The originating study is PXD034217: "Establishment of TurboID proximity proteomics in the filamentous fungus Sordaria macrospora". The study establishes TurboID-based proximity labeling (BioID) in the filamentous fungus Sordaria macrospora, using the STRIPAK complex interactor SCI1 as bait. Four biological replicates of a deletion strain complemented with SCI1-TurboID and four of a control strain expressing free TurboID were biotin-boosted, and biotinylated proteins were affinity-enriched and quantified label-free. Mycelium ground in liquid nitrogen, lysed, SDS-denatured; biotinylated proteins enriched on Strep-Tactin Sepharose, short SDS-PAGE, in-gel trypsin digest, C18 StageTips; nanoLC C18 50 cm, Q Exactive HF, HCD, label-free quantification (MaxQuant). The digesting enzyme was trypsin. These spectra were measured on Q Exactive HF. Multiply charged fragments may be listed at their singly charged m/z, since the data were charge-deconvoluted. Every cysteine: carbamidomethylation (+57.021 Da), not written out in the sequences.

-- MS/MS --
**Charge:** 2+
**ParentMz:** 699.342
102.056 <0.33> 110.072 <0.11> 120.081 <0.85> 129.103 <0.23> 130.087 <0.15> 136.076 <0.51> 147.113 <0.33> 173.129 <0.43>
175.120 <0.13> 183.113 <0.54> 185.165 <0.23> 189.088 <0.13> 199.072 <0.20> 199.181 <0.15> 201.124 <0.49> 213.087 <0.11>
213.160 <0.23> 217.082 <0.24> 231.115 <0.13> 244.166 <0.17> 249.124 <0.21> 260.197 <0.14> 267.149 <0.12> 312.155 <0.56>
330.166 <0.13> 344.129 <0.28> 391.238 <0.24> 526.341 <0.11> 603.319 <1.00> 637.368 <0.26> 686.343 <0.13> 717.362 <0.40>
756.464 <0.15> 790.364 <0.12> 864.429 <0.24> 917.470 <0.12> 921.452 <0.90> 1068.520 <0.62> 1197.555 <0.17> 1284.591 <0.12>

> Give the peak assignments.
147.113 = y1, 260.197 = y2, 391.238 = y3, 603.319 = y5, 717.362 = y6, 864.429 = y7, 921.452 = y8, 1068.520 = y9, 1197.555 = y10, 1284.591 = y11, 201.124 = b2, 330.166 = b3, 129.103 = y1-H2O, 130.087 = y1-NH3, 183.113 = b2-H2O, 312.155 = b3-H2O, 173.129 = a2, 189.088 = internal-SE-CO, 199.072 = internal-SE-H2O, 213.087 = internal-PD, 217.082 = internal-SE, 344.129 = internal-PDM, 102.056 = immonium E, 120.081 = immonium F

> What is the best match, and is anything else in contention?
1. LSEFGFNPDMIK (prob. 99%)

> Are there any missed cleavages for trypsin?
It has none.